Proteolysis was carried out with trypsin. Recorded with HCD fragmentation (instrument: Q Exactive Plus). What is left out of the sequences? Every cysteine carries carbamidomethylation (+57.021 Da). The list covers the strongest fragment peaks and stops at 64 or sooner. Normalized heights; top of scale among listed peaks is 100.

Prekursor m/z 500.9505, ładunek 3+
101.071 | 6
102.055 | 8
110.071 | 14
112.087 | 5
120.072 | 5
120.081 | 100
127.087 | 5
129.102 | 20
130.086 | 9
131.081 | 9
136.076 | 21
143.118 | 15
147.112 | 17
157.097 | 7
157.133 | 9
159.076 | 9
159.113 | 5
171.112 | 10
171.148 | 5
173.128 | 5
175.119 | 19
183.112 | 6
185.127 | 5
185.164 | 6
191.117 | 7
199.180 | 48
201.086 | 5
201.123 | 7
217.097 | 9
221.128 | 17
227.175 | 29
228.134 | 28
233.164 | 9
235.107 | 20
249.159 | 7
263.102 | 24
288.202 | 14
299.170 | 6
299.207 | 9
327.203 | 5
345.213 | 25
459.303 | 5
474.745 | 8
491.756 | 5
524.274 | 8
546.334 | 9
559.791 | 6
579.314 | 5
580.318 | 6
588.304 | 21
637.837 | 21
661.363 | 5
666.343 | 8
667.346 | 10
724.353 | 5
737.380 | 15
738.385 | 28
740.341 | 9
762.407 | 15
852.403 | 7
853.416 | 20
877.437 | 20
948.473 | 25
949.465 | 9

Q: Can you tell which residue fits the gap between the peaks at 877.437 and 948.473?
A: A residue mass of 71.037, that of alanine (A), matches the observed gap of 71.036.

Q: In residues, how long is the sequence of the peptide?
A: 15 amino acid residues.

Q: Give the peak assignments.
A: {"Imm-R-17": 112.087, "y1-18": 129.102, "y1-17": 130.086, "y1": 147.112, "a2": 199.180, "b2": 227.175, "VGA internal": 228.134, "GAVA internal": 299.170, "VGAV internal": 327.203, "y4": 459.303, "y9(2+)": 474.745, "y10(2+)": 524.274, "y5": 546.334, "y11(2+)": 559.791, "y12(2+)": 588.304, "y13(2+)": 637.837, "y6": 661.363, "y7": 762.407, "y8": 877.437, "y9": 948.473}

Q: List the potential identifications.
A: LLVGAVADTDSGVRK (confidence 0.99)
Further peaks fit a co-eluting peptide: FDASSFPTK/2 at m/z 500.24, with b2 263.102, y3 345.213, y5 579.314, y6 666.343, y7 737.380, y8 852.403